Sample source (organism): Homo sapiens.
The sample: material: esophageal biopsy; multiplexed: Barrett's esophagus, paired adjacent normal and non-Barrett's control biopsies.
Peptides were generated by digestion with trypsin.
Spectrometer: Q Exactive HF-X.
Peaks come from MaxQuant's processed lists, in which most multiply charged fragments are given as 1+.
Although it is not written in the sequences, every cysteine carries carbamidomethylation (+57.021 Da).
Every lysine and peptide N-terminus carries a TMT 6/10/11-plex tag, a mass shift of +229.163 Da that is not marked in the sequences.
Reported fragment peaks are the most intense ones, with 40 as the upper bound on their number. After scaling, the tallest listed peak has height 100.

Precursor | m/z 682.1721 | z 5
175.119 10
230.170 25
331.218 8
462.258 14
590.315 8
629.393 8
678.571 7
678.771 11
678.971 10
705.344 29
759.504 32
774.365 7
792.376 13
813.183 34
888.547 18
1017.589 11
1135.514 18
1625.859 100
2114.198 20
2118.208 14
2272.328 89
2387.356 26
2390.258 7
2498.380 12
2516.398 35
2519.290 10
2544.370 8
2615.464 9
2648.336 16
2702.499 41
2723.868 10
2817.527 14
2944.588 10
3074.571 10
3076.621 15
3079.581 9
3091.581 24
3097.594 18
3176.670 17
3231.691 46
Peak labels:
* 175.12 = y1
* 759.50 = y4
* 888.55 = y5
* 1017.59 = y6
* 2272.33 = y12
* 2387.36 = y13
* 2516.40 = y14
* 2615.46 = y15
* 2702.50 = y16
* 2817.53 = y17
* 3076.62 = y19
* 331.22 = b1
* 462.26 = b2
* 590.32 = b3
* 705.34 = b4
* 792.38 = b5
* 1135.51 = b8
* 2390.26 = b14
* 2519.29 = b15
* 2648.34 = b16
* 629.39 = y3-NH3
* 2498.38 = y14-H2O
* 774.37 = b5-H2O
* 678.57 = parent-H2O^5
* 678.77 = parent-NH3^5
* 230.17 = intact tag
* 678.97 = parent-NH3^5 isotope
Candidate: TMQDSVEDFKTKYEEEINKR
Conf.: 0.99
Mods: only the fixed ones
Calculated mass: 3405.8261 Da
Bonds covered: 12 of 19
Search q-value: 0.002
Protein match: Keratin, type II cytoskeletal 4 (KRT4, P19013)
Protein's organism: Homo sapiens